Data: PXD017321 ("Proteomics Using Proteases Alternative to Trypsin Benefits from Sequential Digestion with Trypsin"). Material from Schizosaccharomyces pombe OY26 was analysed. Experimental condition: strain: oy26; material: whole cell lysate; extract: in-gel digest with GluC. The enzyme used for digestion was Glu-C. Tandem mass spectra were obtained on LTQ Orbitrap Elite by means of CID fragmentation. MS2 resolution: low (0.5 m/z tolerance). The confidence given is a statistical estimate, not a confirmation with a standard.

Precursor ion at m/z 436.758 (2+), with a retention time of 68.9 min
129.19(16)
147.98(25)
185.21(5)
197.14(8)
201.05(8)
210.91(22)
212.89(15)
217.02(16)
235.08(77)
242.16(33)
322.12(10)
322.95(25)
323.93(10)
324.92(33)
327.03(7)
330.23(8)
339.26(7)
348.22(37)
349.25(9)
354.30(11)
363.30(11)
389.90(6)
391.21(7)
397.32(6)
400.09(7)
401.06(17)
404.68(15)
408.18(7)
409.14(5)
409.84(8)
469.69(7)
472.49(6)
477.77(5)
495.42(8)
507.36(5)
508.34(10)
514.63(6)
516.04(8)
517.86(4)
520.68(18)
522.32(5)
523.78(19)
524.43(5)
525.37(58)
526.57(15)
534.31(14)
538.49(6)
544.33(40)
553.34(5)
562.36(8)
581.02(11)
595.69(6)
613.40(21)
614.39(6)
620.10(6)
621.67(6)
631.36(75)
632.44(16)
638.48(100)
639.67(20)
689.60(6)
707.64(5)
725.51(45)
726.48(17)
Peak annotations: 147.98 y1; 235.08 y2; 348.22 y3; 534.31 y5; 631.36 y6; 242.16 b2; 339.26 b3; 525.37 b5; 638.48 b6; 725.51 b7; 363.30 b7²⁺; 330.23 y3-H2O; 507.36 b5-H2O; 508.34 b5-NH3; 632.44 y6 13C; 639.67 b6 13C
Best hit: KLPSVLSE
Match confidence: confident, 99%
Chemical formula: C39H69N9O13 | Calculated mass: 871.5015 Da | Matched intensity: 51% | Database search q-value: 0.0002 | Protein match: Carbamoyl phosphate synthase arginine-specific large chain, mitochondrial (arg4, O94313) | Protein's organism: Schizosaccharomyces pombe | Residues whose order the peaks leave open: K1-L2, S4-V5